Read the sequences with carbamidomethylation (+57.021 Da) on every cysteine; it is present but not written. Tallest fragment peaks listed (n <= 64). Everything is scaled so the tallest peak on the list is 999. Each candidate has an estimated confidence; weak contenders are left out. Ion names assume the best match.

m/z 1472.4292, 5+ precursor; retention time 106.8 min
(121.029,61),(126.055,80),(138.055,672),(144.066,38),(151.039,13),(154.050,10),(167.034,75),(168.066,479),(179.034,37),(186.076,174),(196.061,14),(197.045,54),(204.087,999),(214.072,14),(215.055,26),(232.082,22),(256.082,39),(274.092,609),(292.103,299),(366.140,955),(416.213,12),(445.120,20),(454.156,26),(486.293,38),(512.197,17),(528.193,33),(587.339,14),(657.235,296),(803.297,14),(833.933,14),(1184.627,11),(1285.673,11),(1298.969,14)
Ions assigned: nothing assigned
Sequence: no reliable match

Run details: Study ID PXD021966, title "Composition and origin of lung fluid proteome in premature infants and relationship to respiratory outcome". Sample: Homo sapiens. Sample details: material: blood plasma; clinical group: intubated premature infant with lung injury. For digestion, trypsin was used. Fragmentation was carried out by HCD, with Q Exactive as the instrument.